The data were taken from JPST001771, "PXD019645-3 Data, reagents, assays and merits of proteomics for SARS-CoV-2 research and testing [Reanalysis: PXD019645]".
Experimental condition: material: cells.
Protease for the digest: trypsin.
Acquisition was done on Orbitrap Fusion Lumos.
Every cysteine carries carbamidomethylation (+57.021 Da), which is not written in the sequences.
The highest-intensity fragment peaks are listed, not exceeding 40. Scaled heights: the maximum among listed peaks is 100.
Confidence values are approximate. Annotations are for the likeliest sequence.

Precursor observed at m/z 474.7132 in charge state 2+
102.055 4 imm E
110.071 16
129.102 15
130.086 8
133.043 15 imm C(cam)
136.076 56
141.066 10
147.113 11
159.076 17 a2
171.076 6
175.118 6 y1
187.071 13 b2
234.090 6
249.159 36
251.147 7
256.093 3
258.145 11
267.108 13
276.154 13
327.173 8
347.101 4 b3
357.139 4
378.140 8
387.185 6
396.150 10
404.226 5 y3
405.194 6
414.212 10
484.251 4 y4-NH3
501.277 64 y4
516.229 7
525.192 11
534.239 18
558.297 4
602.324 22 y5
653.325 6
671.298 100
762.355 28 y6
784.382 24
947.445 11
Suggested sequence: GECTPTQR
Certainty: 0.99
Chemical formula: C36H61N13O15S; Calculated monoisotopic mass: 947.4131 Da; Precursor error: -1.3 ppm; Cleavages seen: 5 of 7; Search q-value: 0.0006; Order not fixed by the main ion series: G1-E2, T6-Q7